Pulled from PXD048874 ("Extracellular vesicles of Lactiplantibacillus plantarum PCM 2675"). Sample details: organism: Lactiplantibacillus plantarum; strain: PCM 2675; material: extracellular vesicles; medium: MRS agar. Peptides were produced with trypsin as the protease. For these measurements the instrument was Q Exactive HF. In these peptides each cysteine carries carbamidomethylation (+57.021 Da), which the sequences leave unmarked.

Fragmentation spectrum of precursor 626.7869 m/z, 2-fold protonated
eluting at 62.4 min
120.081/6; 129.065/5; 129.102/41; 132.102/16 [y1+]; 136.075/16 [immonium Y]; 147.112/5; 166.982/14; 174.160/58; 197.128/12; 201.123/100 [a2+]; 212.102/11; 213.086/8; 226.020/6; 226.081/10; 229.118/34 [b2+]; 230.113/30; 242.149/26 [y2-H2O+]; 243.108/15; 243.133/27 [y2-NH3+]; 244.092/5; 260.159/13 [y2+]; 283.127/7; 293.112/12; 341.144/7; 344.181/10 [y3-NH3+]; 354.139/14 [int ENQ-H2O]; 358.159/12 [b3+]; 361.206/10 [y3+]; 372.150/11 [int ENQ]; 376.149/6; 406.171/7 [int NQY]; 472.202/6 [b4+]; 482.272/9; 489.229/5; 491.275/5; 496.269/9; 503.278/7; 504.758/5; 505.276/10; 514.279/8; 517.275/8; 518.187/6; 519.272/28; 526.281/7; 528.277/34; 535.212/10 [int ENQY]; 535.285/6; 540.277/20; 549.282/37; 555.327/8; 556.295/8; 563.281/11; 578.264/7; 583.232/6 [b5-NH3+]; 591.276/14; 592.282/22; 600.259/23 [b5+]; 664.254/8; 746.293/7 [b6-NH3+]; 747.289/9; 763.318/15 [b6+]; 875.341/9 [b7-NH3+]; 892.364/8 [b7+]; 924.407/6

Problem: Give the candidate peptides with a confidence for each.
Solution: DIENQYETQI (99%)

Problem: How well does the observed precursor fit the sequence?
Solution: m/z (calc) = 626.7882; error = -2.1 ppm.

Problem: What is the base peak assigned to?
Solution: m/z 201.123 is labelled a2+, which refers to the first 2 residues (DI), charge 1+, minus CO.

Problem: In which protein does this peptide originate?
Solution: Keratin, type I cytoskeletal 9 (KRT9, P35527, Homo sapiens), residues 340 to 349.

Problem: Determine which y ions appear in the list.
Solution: y1, y2 and y3.